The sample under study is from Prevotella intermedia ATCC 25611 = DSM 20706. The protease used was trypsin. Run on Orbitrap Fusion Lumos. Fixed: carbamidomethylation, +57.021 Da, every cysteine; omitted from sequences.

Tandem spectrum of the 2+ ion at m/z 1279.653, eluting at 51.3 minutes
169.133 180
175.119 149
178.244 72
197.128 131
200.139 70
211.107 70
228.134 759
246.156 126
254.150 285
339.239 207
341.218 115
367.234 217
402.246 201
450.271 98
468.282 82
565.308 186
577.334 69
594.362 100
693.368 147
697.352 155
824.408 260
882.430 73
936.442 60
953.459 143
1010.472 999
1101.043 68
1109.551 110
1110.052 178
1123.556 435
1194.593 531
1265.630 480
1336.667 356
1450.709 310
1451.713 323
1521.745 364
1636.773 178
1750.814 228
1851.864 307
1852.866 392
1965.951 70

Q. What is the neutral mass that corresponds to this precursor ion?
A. In daltons, 2557.291, from (m/z − 1.00728) × 2.

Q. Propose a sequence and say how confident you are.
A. LNIPVGLTNDANAAAIGEMQYGVAR
How sure: 99%

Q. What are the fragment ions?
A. y1 = 175.119; y2 = 246.156; y4 = 402.246; y5 = 565.308; y6 = 693.368; y7 = 824.408; y8 = 953.459; y9 = 1010.472; y10 = 1123.556; y11 = 1194.593; y12 = 1265.630; y13 = 1336.667; y14 = 1450.709; y15 = 1521.745; y16 = 1636.773; y17 = 1750.814; y18 = 1851.864; y22++ = 1109.551; b2 = 228.134; b3 = 341.218; b6 = 594.362; y22-NH3++ = 1101.043; b2-NH3 = 211.107; b6-NH3 = 577.334; a2 = 200.139; int. PV-CO = 169.133; int. PV = 197.128; int. PVG = 254.150; int. IPVG = 367.234; int. PVGLT = 468.282; y22++ isotope = 1110.052; y14 isotope = 1451.713; y18 isotope = 1852.866

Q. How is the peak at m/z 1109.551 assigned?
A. The annotation at m/z 1109.551 is y22++, which stands for the last 22 residues (PVGLTNDANAAAIGEMQYGVAR), charge 2+.

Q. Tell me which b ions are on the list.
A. b2, b3 and b6.

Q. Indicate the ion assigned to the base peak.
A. The signal at m/z 1010.472 is annotated y9: the last 9 residues (GEMQYGVAR), charge 1+.

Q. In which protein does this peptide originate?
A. Glucokinase (CTM62_00210, A0A2D3L8G6), residues 110 to 134.